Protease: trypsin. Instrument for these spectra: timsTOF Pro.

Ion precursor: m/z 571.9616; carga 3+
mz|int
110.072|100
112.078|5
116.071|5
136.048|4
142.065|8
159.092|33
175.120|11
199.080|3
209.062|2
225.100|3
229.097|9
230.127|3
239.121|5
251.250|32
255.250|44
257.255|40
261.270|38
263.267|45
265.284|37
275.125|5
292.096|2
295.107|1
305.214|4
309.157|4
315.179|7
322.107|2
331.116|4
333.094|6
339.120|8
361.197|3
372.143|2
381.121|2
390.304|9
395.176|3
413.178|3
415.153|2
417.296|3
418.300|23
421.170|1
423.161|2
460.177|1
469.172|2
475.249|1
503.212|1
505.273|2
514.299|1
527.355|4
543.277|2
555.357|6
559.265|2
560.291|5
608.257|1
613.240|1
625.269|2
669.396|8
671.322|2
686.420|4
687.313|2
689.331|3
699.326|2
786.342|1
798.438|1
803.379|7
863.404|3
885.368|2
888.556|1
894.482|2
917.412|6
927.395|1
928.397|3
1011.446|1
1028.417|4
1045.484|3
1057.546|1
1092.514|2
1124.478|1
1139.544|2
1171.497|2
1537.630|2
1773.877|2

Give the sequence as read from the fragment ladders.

The neutral mass of the precursor (m/z 571.9616, 3+) is 1712.863 Da.

From a start of water plus a proton (19.018), the y ions read from the C-terminal end:
y1 175.120: +156.102 = R
y2 361.197: +186.077 = W
y4 560.291: +199.094 = a mass that would fit A + Q
y5 689.331: +129.040 = E
y6 803.379: +114.048 = N
y7 917.412: +114.033 = N
y8 1045.484: +128.072 = Q
Whole peptide (MH+) minus the last y ion: 668.39 = an unresolved gap

b ladder (N-terminus first), start = proton (1.007):
b1 418.300: +417.293 = L/I with the terminal +304.21
b2 555.357: +137.057 = H
b3 669.396: +114.039 = N

Result: [TMTpro]-LHNQNNE[199.094 Da]WR, incomplete where a mass is shown. L is written for L/I.

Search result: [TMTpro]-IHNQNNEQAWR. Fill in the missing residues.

199.094: QA, 199.096 by calculation
Calculated mass 1712.867 Da; observed 1712.863 Da.

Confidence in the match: high, 99%
Annotation:
110.072	H immonium
159.092	W immonium
175.120	y_1
305.214	tag ion
361.197	y_2
390.304	a_1
418.300	b_1
527.355	a_2
543.277	y_4-NH3
555.357	b_2
560.291	y_4
669.396	b_3
671.322	y_5-H2O
689.331	y_5
786.342	y_6-NH3
803.379	y_6
894.482	b_5-NH3
917.412	y_7
1045.484	y_8